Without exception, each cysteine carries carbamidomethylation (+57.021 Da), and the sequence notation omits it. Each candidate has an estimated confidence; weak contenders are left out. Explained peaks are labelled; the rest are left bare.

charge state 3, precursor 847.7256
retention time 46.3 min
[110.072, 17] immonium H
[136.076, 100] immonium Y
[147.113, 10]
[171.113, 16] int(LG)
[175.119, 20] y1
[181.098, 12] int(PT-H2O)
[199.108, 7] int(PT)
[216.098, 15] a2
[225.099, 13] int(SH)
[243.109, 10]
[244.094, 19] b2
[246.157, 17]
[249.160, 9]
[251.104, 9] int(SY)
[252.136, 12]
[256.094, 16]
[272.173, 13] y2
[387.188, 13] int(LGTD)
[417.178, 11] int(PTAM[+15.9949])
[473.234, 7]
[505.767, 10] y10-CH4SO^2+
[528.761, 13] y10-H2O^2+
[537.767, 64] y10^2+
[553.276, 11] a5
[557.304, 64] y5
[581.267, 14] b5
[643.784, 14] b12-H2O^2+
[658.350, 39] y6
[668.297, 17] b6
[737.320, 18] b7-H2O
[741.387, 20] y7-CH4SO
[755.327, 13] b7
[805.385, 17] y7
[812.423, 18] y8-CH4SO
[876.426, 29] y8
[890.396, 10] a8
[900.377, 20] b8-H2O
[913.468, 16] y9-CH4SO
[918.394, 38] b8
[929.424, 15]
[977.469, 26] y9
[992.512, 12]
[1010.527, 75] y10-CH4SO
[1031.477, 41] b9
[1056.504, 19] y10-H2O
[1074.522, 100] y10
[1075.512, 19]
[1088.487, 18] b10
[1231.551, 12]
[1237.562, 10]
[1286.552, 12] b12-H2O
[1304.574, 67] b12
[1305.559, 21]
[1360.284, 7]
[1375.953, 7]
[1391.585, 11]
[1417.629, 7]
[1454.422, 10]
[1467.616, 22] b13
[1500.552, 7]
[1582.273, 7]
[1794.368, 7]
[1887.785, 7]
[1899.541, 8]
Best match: NEISHSSYLGTDYPTAM[+15.9949]TPTSPR
Confidence in the match: 0.99
Modified residues: oxidation on M17
Elemental formula: C108H165N29O40S
Monoisotopic mass: 2540.1489 Da
Precursor error: +2.4 ppm
Species: Homo sapiens
Stretches of unproven order: N1-E2, I3-H5, T11-D12, P19-S21

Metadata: The biological source of the sample is Homo sapiens. Experimental condition: clinical group: histologically normal; time: adult; material: retina; extract: basic reversed-phase peptide fractionation; method: basic reversed-phase fractionation, LTQ Orbitrap Elite; fraction: 09. The fragmentation method was HCD.